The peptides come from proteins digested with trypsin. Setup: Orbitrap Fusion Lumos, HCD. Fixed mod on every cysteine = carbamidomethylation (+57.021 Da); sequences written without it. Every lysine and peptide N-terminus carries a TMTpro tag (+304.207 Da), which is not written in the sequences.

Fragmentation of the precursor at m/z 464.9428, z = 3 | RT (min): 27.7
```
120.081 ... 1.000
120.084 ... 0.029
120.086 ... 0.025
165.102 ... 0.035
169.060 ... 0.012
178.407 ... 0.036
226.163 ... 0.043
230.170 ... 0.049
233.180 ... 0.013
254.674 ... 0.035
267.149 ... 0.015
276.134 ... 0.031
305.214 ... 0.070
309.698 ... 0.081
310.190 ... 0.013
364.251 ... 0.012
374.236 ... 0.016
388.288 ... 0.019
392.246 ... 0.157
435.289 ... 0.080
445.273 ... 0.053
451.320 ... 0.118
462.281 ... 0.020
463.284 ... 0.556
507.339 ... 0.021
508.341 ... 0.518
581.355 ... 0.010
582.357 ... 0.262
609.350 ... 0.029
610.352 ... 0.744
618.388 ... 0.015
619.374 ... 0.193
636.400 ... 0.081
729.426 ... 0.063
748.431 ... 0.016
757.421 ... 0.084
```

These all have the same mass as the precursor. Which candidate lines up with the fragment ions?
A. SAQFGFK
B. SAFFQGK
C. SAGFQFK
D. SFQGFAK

Option B: SAFFQGK.

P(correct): 99%
Fragment assignments:
120.08  imm. F
226.16  y(1)++
254.67  y(2)++
276.13  int FQ
305.21  tag ion
310.19  y(3)-NH3++
364.25  a(1)
392.25  b(1)
435.29  a(2)
445.27  b(2)-H2O
451.32  y(1)
463.28  b(2)
508.34  y(2)
582.36  a(3)
610.35  b(3)
618.39  y(3)-H2O
619.37  y(3)-NH3
636.40  y(3)
729.43  a(4)
757.42  b(4)